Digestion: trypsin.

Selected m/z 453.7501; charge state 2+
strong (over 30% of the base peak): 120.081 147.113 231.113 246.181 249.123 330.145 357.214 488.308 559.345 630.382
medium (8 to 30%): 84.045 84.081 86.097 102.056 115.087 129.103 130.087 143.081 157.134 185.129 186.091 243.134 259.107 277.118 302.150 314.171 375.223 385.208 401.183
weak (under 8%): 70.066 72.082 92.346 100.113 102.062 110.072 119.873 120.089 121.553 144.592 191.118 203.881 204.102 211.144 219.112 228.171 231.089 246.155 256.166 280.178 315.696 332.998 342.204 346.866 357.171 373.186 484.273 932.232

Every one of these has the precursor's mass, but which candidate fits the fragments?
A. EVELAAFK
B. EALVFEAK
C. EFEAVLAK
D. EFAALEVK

The peptide is EFAALEVK (D). Matching b and y ions: 1 for A, 2 for B, 4 for C and 9 for D.

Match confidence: secure
Matched peaks: V immonium (72.082), E-H2O immonium (84.045), K-NH3 immonium (84.081), L/I immonium (86.097), a1 (102.056), internal AA-CO (115.087), F immonium (120.081), y1-H2O (129.103), y1-NH3 (130.087), internal AA (143.081), y1 (147.113), internal AL-CO (157.134), internal AL (185.129), internal FA-CO (191.118), internal FA (219.112), y2-H2O (228.171), internal LE (243.134), y2 (246.181), a2 (249.123), internal AAL (256.166), b2-H2O (259.107), b2 (277.118), y5 2+ (280.178), internal ALE (314.171), y6 2+ (315.696), b3-H2O (330.145), internal LEV (342.204), y3-H2O (357.214), y3 (375.223), internal AALE (385.208), b4-H2O (401.183), y4 (488.308), y5 (559.345), y6 (630.382)